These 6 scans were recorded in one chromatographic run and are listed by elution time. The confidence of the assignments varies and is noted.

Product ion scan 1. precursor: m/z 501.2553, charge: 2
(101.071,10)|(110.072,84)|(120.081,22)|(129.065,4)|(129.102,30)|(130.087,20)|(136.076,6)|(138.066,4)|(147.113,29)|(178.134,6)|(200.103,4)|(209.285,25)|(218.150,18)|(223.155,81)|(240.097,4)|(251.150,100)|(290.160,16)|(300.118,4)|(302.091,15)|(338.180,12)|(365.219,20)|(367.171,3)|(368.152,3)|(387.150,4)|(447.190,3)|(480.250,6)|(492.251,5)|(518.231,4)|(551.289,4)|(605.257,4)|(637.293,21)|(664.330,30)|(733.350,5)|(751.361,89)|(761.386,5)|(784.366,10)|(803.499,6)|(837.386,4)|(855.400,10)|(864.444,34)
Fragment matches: y1 147.113, y6 751.361, y7 864.444, b2 251.150, b7 855.400, y1-18 129.102, y1-17 130.087, y6-18 733.350, b7-18 837.386, a2 223.155, precursor-18(2+) 492.251, H immonium 110.072, F immonium 120.081
Top candidate: HLNFDDLK (0.90)

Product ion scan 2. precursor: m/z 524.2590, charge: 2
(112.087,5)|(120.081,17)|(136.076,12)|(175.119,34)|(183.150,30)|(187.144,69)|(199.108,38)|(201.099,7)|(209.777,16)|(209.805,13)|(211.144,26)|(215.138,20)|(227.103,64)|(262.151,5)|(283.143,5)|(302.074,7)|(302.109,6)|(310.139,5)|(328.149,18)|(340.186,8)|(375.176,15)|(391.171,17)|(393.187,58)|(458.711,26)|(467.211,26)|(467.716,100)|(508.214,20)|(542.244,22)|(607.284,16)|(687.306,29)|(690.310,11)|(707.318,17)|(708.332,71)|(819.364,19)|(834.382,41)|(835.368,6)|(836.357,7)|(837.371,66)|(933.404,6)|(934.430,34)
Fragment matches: y5 708.332, y6 837.371, y7 934.430, y7(2+) 467.716, b2 211.144, b3 340.186, y6-18 819.364, y7-18(2+) 458.711, a2 183.150, Y immonium 136.076
Top candidate: IPEDWPYK (0.80)

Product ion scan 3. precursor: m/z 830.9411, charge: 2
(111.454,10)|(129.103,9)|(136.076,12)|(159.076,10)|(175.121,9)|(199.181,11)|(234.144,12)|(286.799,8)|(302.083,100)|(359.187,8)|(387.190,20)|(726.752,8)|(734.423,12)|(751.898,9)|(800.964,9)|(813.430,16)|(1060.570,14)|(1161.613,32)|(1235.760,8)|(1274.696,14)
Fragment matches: y2 234.144, y9 1060.570, y10 1161.613, y11 1274.696, y13(2+) 751.898, b2 159.076, b4 387.190, y1-18 129.103
Top candidate: SAVELTEDNLNKLSK (0.90)

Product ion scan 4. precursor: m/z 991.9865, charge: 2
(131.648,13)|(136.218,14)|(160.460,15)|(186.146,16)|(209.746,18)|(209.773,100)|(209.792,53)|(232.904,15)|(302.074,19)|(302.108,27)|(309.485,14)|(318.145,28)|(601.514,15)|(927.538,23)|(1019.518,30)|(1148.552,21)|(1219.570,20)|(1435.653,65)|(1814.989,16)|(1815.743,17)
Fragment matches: y9 1019.518, y10 1148.552, y11 1219.570, y13 1435.653, b3-18 318.145
Top candidate: YATLVDTAEAETSDVNKR (0.60)

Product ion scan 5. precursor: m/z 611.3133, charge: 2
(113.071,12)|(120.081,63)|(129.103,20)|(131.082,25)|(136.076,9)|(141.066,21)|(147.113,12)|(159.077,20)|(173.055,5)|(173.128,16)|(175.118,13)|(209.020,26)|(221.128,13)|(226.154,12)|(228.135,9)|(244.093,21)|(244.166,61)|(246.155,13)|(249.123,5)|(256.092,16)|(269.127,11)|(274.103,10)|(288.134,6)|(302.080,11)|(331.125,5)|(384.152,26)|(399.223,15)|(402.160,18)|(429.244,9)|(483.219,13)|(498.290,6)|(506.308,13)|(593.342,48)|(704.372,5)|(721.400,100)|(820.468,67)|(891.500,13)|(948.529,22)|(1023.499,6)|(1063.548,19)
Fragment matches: y1 175.118, y2 246.155, y4 506.308, y5 593.342, y6 721.400, y7 820.468, y8 891.500, y9 948.529, y10 1063.548, b2 159.077, b3 274.103, b4 331.125, b5 402.160, y6-17 704.372, b2-18 141.066, b3-18 256.092, b5-18 384.152, b6-18 483.219, a2 131.082, internal DG 173.055, internal VQ 228.135, internal DGA 244.093, F immonium 120.081
Top candidate: GTDGAVQSFLAR (0.99)

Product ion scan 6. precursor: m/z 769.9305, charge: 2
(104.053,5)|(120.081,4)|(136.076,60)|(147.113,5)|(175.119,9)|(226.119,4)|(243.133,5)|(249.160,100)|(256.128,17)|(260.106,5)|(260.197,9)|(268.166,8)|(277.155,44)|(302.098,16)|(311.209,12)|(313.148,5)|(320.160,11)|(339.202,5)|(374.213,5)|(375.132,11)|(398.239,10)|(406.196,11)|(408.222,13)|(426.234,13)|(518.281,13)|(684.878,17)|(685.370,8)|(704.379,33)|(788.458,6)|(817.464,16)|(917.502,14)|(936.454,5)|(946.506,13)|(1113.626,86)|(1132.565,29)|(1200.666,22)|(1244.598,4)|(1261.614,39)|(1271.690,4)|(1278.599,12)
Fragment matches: y1 175.119, y3 374.213, y7 788.458, y8 917.502, y10 1113.626, y11 1200.666, y12 1271.690, y13(2+) 684.878, b3 268.166, b4 339.202, b5 426.234, y14-18(2+) 704.379, b5-18 408.222, a4 311.209, a5 398.239, internal GPA 226.119, internal PAS 256.128, internal GPAS 313.148
Top candidate: LGPASPVESTLLAQR (0.99)
Looks chimeric with: YLEGEEISVEELK/2 at m/z 769.39, with y1 147.113, y2 260.197, b2 277.155, b3 406.196, y4 518.281, y7 817.464, y8 946.506, y10 1132.565, y11 1261.614

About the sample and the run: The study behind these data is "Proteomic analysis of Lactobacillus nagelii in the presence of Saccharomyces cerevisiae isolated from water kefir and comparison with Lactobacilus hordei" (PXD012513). Sample details: organism: Liquorilactobacillus hordei; strain: TMW 1.1822; material: whole culture cells; treatment: none (single culture); time: 10 hour; medium: water kefir medium. The proteins were cleaved with trypsin. Peptides were fragmented with HCD and the spectra were recorded on Q Exactive HF.